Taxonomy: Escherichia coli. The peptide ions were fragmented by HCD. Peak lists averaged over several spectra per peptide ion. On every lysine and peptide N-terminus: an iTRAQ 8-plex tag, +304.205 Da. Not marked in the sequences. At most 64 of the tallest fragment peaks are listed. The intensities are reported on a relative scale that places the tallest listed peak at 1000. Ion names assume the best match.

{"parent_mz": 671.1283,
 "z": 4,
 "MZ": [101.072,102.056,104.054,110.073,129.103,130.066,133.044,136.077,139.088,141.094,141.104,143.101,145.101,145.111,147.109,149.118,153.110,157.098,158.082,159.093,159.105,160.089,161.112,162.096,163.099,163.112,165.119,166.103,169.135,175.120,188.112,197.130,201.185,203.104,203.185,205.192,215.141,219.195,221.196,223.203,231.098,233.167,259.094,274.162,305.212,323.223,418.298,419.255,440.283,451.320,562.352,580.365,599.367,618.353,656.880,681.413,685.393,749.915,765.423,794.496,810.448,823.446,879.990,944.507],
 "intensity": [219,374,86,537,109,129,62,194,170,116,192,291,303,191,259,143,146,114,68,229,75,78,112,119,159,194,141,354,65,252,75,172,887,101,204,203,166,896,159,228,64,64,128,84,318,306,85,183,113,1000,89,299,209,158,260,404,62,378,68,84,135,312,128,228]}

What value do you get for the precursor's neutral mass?
The m/z less the proton mass (1.00728), all multiplied by 4, is 2680.484 Da.

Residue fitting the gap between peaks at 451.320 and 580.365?
The interval measures 129.045 and matches glutamate (E), residue mass 129.043.

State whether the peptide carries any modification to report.
Yes, the peptide carries deamidation on N6.

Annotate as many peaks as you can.
101.072 (immonium Q), 102.056 (immonium E), 305.212 (tag ion), 419.255 (b1), 451.320 (y1), 562.352 (y2-H2O), 580.365 (y2), 599.367 (b5^2+), 618.353 (b3), 656.880 (b6^2+), 681.413 (y3), 685.393 (b7^2+), 749.915 (b8^2+), 765.423 (b4), 794.496 (y4), 823.446 (b9^2+), 879.990 (b10^2+), 944.507 (b11^2+)

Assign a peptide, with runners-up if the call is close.
  NQAFKN[+0.9840]GEFIEITEK (prob. 0.99)